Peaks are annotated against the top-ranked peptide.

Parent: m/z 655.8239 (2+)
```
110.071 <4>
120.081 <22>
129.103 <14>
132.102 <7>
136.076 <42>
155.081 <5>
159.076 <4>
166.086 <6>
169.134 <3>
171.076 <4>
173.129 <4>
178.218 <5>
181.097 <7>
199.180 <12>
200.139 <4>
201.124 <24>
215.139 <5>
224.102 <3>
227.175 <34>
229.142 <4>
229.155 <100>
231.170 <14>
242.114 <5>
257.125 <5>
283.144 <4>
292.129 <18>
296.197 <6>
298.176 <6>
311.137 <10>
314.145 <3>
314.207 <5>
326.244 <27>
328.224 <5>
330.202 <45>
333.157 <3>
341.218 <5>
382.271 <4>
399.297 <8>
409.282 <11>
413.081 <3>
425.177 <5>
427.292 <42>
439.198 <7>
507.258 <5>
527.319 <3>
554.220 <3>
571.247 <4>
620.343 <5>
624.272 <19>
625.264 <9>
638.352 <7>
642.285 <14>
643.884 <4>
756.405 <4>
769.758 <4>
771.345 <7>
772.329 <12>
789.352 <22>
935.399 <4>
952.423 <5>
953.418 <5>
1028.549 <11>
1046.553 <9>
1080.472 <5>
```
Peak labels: 120.081 -> imm(F) | 132.102 -> y1 | 136.076 -> imm(Y) | 231.170 -> y2 | 311.137 -> b3-H2O | 314.145 -> int. QNA | 333.157 -> int. NAF | 341.218 -> y3-H2O | 439.198 -> b4-H2O | 554.220 -> b5-NH3 | 571.247 -> b5 | 624.272 -> b6-H2O | 642.285 -> b6 | 771.345 -> b7-H2O | 772.329 -> b7-NH3 | 789.352 -> b7 | 952.423 -> b8 | 953.418 -> b8 13C | 1080.472 -> b9
Interpretation: EAQQNAFYQVL
Conf.: 0.99
Modifications: none
Formula: C59H87N15O19
Monoisotopic mass: 1309.6303 Da
Precursor mass error: +2.3 ppm
Intensity explained: 29%
Backbone bonds with an ion: 6 of 10
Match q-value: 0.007
Protein match: Immunoglobulin G-binding protein A (spa, P38507)
Position in protein: 41-51
Organism: Staphylococcus aureus
Residues the ladder does not order: E1-N5

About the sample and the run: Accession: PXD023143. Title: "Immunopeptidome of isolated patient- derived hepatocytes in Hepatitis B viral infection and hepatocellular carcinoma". The origin of the sample is Homo sapiens. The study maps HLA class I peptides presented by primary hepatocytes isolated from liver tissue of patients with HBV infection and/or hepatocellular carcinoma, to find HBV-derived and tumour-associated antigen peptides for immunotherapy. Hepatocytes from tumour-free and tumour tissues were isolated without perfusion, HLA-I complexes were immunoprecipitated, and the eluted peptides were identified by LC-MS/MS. Data were acquired on peptides that had not been treated with a protease. Peptides were fragmented with HCD and the spectra were recorded on Orbitrap Fusion Lumos.